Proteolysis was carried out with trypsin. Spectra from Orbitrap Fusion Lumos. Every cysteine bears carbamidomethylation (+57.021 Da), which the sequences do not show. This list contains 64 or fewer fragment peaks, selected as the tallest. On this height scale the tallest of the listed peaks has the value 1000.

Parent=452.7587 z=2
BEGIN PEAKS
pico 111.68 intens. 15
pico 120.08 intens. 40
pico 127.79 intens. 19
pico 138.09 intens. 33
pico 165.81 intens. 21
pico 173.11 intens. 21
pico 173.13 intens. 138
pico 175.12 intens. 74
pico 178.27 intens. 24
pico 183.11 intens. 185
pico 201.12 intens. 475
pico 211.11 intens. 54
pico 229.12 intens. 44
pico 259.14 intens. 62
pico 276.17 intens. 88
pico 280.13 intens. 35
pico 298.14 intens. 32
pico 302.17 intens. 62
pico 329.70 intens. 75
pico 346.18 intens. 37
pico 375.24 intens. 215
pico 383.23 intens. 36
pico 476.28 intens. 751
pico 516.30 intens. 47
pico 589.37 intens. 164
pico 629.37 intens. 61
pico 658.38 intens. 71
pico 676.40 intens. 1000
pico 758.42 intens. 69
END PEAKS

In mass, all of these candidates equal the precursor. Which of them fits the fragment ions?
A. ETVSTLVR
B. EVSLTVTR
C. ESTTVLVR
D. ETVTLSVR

Final answer: B, EVSLTVTR.

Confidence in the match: 99%
Matched peaks: 175.12 -> y1; 201.12 -> a2; 211.11 -> b2-H2O; 229.12 -> b2; 259.14 -> y2-NH3; 276.17 -> y2; 298.14 -> b3-H2O; 302.17 -> int. SLT; 329.70 -> y6-H2O^2+; 375.24 -> y3; 476.28 -> y4; 589.37 -> y5; 676.40 -> y6